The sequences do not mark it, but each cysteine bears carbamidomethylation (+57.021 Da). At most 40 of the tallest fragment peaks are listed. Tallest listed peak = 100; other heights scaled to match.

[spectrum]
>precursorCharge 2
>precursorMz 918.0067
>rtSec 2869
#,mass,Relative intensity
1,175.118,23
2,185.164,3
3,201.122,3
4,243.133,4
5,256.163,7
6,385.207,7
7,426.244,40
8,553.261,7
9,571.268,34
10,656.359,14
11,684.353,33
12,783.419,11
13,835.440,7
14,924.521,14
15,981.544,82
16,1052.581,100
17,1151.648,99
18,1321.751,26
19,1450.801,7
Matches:
- AAIEEGIVAGGGSALIHAAK (90%)
Modified residues: none; Monoisotopic mass: 1833.9949 Da; Error: +2.2 ppm; Share of listed intensity explained: 94%; Cleavages seen: 9 of 19; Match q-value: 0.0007; Precursor neutral mass: 1833.999 Da
Assigned peaks:
y2-NH3	201.122
internal IE	243.133
b3	256.163
b4	385.207
y4	426.244
b6-H2O	553.261
b6	571.268
a7	656.359
b7	684.353
b8	783.419
y10	924.521
y11	981.544
y12	1052.581
y13	1151.648
y15	1321.751
y16	1450.801

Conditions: Sample details: organism: Homo sapiens; material: dental calculus (archaeological); extract: SP3 protein extraction, trypsin digest. The protease here was trypsin. The mass spectrometer was Q Exactive.